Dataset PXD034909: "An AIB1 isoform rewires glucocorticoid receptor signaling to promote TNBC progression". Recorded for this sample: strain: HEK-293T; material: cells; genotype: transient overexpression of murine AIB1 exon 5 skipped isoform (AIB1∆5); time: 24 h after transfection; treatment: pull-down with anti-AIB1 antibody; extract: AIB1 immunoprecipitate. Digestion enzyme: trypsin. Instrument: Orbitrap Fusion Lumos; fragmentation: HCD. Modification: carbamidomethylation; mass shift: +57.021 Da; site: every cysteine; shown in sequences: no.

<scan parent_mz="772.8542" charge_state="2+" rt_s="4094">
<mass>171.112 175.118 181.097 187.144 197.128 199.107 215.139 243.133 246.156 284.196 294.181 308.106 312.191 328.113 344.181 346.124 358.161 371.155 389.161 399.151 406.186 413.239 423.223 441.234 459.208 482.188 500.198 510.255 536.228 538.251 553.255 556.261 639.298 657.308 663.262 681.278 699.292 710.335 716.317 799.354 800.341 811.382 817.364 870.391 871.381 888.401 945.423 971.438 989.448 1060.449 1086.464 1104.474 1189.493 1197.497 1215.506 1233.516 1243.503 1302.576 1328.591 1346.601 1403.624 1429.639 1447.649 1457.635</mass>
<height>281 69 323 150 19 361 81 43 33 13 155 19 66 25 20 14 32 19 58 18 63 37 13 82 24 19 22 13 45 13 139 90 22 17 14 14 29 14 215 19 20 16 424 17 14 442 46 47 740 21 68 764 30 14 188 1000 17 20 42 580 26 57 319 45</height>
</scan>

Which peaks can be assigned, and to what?
y10 = 1233.52, y9 = 1104.47, y8 = 989.45, y7 = 888.40, y6 = 817.36, internal PT = 199.11, internal PT-H2O = 181.10, internal PT-CO = 171.11, y5 = 716.32, y10-H2O = 1215.51, b3-H2O = 294.18, y4 = 553.26, b5 = 556.26, b4 = 441.23, y1 = 175.12, y9-H2O = 1086.46, b3 = 312.19, y3 = 406.19, y3-NH3 = 389.16, y8-H2O = 971.44, y4-NH3 = 536.23, a4 = 413.24, y2 = 246.16, y5-NH3 = 699.29, internal TED-H2O = 328.11, b6-H2O = 639.30, y6-NH3 = 800.34, internal FC = 308.11, y6-H2O = 799.35, y7-H2O = 870.39, b6 = 657.31, b8-H2O = 811.38, y7-NH3 = 871.38, internal TED = 346.12, b7-H2O = 710.34, b4-H2O = 423.22, b5-H2O = 538.25, a3 = 284.20

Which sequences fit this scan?
1. LPTEDTATYFCAR, probability 95%

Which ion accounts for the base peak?
At m/z 1233.516: y10, corresponding to the last 10 residues (EDTATYFCAR), charge 1+.